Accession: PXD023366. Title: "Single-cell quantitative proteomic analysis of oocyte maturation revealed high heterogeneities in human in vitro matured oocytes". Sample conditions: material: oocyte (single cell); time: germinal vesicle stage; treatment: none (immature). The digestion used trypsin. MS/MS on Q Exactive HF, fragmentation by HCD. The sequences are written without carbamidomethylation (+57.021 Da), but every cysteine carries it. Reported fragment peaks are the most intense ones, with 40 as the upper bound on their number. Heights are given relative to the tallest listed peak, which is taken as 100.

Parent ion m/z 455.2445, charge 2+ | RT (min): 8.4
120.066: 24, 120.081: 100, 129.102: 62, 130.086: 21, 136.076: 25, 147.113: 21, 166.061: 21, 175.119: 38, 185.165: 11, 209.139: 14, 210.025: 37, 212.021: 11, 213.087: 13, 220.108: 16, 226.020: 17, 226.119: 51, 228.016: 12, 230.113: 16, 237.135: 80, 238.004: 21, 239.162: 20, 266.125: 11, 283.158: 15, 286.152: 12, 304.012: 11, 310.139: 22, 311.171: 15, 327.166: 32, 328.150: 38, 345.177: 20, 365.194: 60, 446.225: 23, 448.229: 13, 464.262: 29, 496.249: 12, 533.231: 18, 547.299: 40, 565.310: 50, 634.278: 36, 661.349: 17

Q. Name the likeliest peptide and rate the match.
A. VHQVTPQT
Est. probability: 0.98

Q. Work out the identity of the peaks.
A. y1 120.066, a2 209.139, y2-H2O 230.113, b2 237.135, b5 2+ 283.158, y3-H2O 327.166, y3-NH3 328.150, y3 345.177, b3 365.194, y4 446.225, b4 464.262, b5-H2O 547.299, b5 565.310

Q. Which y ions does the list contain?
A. y1, y3 and y4.

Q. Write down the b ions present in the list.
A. b2, b3, b4 and b5.

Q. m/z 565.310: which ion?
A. The ion at m/z 565.310 is b5, corresponding to the first 5 residues (VHQVT), charge 1+.

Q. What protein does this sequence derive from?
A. PITH domain-containing protein 1 (PITHD1, Q9GZP4), residues 200 to 207.